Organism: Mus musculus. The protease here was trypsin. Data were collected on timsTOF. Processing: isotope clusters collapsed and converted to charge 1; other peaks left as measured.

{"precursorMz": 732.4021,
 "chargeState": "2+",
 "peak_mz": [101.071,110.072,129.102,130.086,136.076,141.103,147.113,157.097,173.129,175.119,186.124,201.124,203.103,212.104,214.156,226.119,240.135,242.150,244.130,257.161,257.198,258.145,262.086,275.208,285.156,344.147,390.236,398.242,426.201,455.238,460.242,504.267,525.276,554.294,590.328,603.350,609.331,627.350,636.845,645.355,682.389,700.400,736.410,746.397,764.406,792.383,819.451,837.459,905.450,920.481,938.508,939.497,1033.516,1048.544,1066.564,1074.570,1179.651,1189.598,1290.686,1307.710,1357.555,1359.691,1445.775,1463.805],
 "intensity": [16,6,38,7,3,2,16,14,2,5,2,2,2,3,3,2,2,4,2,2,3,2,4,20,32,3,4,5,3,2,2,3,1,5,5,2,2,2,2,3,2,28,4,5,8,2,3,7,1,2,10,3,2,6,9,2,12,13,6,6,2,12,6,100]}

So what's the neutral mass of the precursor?
From (m/z − 1.00728) × 2 we get 1462.790 Da.

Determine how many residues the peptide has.
13 amino acid residues.

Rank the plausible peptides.
GVQLQTHPNVDKK
Confidence in the match: 0.99

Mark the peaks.
147.113  y1
275.208  y2
390.236  y3
603.350  y5
700.400  y6
837.459  y7
938.508  y8
1066.564  y9
1179.651  y10
590.328  y10 2+
1307.710  y11
157.097  b2
285.156  b3
398.242  b4
627.350  b6
764.406  b7
1074.570  b10
1189.598  b11
130.086  y1-NH3
257.198  y2-H2O
682.389  y6-H2O
819.451  y7-H2O
525.276  y9-NH3 2+
1290.686  y11-NH3
645.355  y11-H2O 2+
609.331  b6-H2O
746.397  b7-H2O
129.102  a2
257.161  a3
736.410  a7
1463.805  precursor
212.104  int PN
214.156  int QL-CO
242.150  int QL
244.130  int DK
426.201  int PNVD
554.294  int PNVDK
101.071  Imm-Q
110.072  Imm-H

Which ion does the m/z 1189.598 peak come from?
m/z 1189.598 corresponds to b11, i.e. the first 11 residues (GVQLQTHPNVD), charge 1+.

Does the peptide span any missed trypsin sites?
1 left uncut: after K12.

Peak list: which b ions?
b2, b3, b4, b6, b7, b10 and b11.

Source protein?
Coatomer subunit delta (Arcn1, Q5XJY5), residues 324 to 336.